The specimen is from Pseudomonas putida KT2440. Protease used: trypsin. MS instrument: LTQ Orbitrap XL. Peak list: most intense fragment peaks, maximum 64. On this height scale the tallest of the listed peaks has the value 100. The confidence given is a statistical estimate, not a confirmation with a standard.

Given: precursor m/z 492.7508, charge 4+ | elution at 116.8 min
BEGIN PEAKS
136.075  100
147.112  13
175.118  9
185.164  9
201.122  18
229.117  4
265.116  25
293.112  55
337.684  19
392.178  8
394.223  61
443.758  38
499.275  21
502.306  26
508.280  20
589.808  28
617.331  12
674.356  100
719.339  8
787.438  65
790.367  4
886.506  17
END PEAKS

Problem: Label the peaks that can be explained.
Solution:
| m/z | ion |
|---|---|
| 175.118 | y1 |
| 502.306 | y4 |
| 617.331 | y5 |
| 674.356 | y6 |
| 337.684 | y6++ |
| 787.438 | y7 |
| 394.223 | y7++ |
| 886.506 | y8 |
| 443.758 | y8++ |
| 508.280 | y9++ |
| 589.808 | y10++ |
| 719.339 | b6 |
| 790.367 | b7 |
| 499.275 | y9-H2O++ |
| 201.122 | int. EV-CO |
| 229.117 | int. EV |
| 265.116 | int. YE-CO |
| 293.112 | int. YE |
| 392.178 | int. YEV |
| 136.075 | immonium Y |

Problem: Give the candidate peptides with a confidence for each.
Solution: FKEANEAYEVLGDAQKR - very high

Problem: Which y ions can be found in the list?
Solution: y1, y4, y5, y6, y7, y8, y9 and y10.

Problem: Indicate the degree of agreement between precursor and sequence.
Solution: The m/z calculates to 492.7510, so the error is -0.4 ppm.

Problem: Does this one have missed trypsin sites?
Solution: 2 missed, following K2 and K16.

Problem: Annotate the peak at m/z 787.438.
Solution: What appears at m/z 787.438 is y7, namely the last 7 residues (LGDAQKR), charge 1+.